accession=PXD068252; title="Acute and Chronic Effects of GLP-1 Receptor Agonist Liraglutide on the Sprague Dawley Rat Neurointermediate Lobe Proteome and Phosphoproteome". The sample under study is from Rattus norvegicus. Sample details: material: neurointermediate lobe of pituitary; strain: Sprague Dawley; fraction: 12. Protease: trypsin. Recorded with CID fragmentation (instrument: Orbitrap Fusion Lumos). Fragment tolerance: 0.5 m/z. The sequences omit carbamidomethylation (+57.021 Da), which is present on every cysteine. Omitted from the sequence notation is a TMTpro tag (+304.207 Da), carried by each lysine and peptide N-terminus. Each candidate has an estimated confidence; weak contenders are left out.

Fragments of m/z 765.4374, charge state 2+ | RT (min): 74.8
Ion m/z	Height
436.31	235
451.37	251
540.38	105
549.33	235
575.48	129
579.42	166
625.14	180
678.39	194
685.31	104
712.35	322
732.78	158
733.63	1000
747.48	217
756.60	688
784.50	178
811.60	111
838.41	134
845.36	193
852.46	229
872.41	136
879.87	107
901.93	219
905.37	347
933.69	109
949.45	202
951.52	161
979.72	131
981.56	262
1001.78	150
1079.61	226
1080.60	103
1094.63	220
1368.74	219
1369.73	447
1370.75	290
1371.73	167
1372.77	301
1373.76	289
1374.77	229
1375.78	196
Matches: {"MIECIQK": "very high"}
Formula: C54[13C]14H118N12[15N]4O18S2
Calculated mass: 1528.8603 Da
Share of listed intensity explained: 33%
Bonds covered: 6 of 6
Measured neutral mass: 1528.860 Da
Order taken from the database: none
Assignments:
- y1 +K, 451.37
- y2 +Q, 579.42
- y4 +CI, 852.46
- y5 +E, 981.56
- y6 +I, 1094.63
- b1 +M, 436.31
- b2 +I, 549.33
- b3 +E, 678.39
- b4 +C, 838.41
- b5 +I, 951.52
- b6 +Q, 1079.61
- parent-H2O++, 756.60
- b6 isotope, 1080.60